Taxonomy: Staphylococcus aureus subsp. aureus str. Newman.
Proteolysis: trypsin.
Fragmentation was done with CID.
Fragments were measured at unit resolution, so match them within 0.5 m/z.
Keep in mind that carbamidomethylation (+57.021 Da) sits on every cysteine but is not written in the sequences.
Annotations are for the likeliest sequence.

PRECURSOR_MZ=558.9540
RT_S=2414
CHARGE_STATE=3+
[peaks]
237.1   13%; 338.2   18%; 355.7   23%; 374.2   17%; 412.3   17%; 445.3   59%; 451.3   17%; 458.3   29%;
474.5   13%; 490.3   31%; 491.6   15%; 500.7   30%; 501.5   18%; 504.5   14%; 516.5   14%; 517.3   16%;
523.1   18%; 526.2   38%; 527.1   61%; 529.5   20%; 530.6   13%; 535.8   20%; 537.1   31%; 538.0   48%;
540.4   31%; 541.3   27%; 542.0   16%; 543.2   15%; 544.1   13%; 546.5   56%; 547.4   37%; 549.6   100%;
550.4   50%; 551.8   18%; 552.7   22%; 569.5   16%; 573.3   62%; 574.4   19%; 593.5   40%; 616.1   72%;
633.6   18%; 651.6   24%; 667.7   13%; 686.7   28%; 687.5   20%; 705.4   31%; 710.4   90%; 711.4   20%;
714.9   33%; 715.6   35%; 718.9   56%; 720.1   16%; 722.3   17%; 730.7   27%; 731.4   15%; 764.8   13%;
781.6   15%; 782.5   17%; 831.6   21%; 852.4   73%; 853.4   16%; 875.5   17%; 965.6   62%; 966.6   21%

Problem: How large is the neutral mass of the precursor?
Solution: M = (m/z − 1.00728) × 3 = 1673.840 Da.

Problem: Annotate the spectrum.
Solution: 374.2 y3 +AQR, 445.3 y4 +A, 573.3 y5 +Q, 710.4 y6 +H, 412.3 y7²⁺ +L, 593.5 y10²⁺ +SQF, 490.3 b4, 705.4 b6 +SQ, 852.4 b7 +F, 965.6 b8 +L, 551.8 b9²⁺ +H, 616.1 b10²⁺ +Q, 651.6 b11²⁺ +A, 474.5 b8-H2O²⁺, 574.4 y5 isotope, 711.4 y6 isotope, 853.4 b7 isotope, 966.6 b8 isotope

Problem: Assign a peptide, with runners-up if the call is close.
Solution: FRADSQFLHQAAQR
Probability correct: 99%

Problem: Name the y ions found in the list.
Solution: y3, y4, y5, y6, y7 and y10.

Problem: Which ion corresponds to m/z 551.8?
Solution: The peak at m/z 551.8 is the ion b9²⁺, which here means the first 9 residues (FRADSQFLH), charge 2+.

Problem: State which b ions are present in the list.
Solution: b4, b6, b7, b8, b9, b10 and b11.